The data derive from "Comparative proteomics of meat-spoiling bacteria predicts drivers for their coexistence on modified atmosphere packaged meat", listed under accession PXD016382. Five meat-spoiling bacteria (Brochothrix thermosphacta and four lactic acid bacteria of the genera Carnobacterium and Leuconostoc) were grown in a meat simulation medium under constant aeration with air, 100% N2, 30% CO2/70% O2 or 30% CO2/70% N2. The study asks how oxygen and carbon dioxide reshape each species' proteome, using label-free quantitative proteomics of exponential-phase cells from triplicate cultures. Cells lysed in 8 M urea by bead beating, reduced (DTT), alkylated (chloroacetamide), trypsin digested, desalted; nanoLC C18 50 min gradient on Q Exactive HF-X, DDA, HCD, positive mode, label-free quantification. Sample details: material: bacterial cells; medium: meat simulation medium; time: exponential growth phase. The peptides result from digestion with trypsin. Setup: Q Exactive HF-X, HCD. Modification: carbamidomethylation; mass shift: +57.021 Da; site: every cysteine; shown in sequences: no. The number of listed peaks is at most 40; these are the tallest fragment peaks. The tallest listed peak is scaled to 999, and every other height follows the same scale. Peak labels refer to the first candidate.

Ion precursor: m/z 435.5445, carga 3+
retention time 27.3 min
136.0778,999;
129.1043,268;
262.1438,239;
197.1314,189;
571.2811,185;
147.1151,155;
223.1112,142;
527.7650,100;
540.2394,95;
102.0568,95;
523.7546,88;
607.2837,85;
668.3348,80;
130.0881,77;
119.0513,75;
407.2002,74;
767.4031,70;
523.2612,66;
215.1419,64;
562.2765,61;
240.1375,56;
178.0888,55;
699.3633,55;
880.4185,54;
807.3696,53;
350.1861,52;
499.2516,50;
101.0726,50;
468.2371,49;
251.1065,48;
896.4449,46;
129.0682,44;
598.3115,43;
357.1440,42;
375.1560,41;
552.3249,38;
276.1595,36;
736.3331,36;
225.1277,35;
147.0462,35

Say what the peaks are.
[(102.06, "Imm-E"), (129.10, "y1-H2O"), (130.09, "y1-NH3"), (136.08, "Imm-Y"), (147.12, "y1"), (223.11, "a2"), (251.11, "b2"), (262.14, "y2"), (375.16, "internal SGTE"), (499.25, "y8^2+"), (527.77, "y9^2+"), (540.24, "y4"), (562.28, "y10-H2O^2+"), (571.28, "y10^2+"), (668.33, "y5"), (767.40, "y6"), (896.44, "y7")]

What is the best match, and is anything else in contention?
YSGTEVKYDDK, probability 99%
Likely also present: EIQKAEAEMEK/3 at m/z 435.89, with y2 276.16, y3 407.20, y5 607.28, y6 736.33, y7 807.37